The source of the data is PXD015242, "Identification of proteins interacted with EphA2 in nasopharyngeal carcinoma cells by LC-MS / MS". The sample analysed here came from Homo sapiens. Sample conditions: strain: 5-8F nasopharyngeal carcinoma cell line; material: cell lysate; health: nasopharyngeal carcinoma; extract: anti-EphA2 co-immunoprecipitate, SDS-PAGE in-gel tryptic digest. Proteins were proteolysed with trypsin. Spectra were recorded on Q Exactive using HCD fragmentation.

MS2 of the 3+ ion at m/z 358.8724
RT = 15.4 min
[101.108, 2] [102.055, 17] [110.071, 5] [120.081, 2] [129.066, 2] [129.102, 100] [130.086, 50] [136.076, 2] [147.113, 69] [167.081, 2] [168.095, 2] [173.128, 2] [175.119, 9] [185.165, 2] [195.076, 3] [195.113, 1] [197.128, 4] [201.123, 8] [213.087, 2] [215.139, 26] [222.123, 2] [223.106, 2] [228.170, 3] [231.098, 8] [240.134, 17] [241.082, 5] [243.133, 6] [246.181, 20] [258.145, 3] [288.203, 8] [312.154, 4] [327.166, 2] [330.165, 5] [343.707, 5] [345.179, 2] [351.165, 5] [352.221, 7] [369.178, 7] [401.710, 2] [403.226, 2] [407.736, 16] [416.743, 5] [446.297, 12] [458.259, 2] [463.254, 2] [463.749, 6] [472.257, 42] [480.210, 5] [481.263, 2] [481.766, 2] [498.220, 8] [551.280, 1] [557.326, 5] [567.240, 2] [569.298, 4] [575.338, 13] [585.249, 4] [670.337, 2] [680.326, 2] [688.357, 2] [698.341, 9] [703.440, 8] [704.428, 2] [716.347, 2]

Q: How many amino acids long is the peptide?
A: The peptide has 9 residues.

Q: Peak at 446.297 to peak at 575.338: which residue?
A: The gap equals 129.041 and corresponds to glutamate (E), which has a residue mass of 129.043.

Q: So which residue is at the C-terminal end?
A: Lysine (K).

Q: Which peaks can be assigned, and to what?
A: y1+ 147.113 | y2+ 246.181 | y4+ 446.297 | y5+ 575.338 | y6+ 703.440 | y6++ 352.221 | y7++ 416.743 | y8++ 481.263 | b2+ 243.133 | b6+ 716.347 | y1-H2O+ 129.102 | y1-NH3+ 130.086 | y2-H2O+ 228.170 | y5-H2O+ 557.326 | y6-NH3++ 343.707 | y7-H2O++ 407.736 | y8-H2O++ 472.257 | b6-H2O+ 698.341 | a2+ 215.139 | int. SL-CO 173.128 | int. SL 201.123 | int. EK-H2O 240.134 | int. EK 258.145 | int. ESL-H2O 312.154 | int. KES-H2O 327.166 | int. ESL 330.165 | int. KES 345.179 | int. KESL 458.259 | K immonium 101.108 | E immonium 102.055 | y8++ isotope 481.766

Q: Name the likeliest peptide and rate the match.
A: {"LEEKESLVK": "99%"}

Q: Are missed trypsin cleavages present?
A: Missed cleavage count: 1; located after K4.

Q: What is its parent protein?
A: Protein CIP2A (CIP2A, Q8TCG1), residues 864 to 872.

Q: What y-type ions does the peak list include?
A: y1, y2, y4, y5, y6, y7 and y8.